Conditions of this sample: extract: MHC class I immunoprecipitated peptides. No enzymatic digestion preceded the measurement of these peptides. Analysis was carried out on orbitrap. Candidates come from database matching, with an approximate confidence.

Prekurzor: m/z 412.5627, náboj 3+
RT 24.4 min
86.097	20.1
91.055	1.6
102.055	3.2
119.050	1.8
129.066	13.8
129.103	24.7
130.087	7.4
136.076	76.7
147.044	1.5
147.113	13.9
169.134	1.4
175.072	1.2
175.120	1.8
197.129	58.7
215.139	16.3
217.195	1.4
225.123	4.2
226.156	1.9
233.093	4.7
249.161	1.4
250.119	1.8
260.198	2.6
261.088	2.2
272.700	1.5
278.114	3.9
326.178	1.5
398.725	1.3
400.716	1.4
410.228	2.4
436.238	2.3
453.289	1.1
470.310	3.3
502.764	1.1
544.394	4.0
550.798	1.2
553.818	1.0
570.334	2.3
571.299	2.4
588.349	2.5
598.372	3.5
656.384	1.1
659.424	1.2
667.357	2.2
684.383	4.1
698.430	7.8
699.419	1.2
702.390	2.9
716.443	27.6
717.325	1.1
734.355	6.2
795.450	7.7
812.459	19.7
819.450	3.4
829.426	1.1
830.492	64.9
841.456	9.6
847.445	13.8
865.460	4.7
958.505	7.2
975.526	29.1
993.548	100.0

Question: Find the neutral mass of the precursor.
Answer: 1234.666 Da, the result of (m/z minus 1.00728) times 3.

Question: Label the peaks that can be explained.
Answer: 147.113 y1 | 260.198 y2 | 544.394 y4 | 272.700 y4^2 | 659.424 y5 | 716.443 y6 | 830.492 y7 | 993.548 y8 | 553.818 y9^2 | 129.103 y1-18 | 130.087 y1-17 | 698.430 y6-18 | 699.419 y6-17 | 225.123 b2-18 | 102.055 a1 | 215.139 a2 | 250.119 int(YN-28) | 278.114 int(YN) | 86.097 immonium L/I | 136.076 immonium Y

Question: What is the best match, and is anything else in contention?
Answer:
1) EIYNGDRKIK: 99%

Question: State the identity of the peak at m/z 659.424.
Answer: Ion y5 is the peak at m/z 659.424: the last 5 residues (DRKIK), charge 1+.

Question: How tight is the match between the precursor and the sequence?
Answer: The theoretical m/z is 412.5629, which gives an error of -0.6 ppm.

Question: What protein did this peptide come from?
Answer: V-type proton ATPase subunit E 1 (ATP6V1E1, P36543), residues 182 to 191.

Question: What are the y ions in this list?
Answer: y1, y2, y4, y5, y6, y7, y8 and y9.